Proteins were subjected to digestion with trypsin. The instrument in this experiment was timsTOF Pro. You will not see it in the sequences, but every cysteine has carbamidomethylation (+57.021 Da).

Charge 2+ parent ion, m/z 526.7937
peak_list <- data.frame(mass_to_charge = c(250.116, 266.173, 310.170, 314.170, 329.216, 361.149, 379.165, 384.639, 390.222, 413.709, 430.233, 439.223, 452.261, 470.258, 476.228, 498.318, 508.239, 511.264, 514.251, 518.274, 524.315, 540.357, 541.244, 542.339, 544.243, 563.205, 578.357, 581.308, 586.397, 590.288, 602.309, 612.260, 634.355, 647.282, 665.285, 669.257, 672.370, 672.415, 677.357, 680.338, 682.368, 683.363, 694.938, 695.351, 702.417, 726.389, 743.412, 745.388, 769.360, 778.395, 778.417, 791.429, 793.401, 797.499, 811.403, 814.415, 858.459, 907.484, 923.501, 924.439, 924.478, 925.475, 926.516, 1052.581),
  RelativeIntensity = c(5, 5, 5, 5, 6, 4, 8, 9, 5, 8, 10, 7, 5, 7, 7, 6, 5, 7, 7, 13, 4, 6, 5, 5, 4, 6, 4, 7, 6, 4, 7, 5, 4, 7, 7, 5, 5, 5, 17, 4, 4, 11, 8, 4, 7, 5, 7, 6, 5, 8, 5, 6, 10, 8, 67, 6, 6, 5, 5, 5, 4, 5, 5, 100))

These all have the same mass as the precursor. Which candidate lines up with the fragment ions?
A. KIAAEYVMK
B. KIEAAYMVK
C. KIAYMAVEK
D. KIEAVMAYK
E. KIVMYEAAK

KIEAVMAYK, option D. b and y ions matched in the spectrum: 2 for A, 3 for B, 2 for C, 5 for D and 2 for E.

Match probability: 99%
Fragment assignments:
- 314.170: internal-IEA
- 518.274: prec-NH3++
- 524.315: b5-NH3+
- 672.370: b6+
- 682.368: y6+
- 726.389: b7-NH3+
- 743.412: b7+
- 793.401: y7-H2O+
- 811.403: y7+
- 924.478: y8+
- 925.475: y8+ M+1
- 1052.581: prec+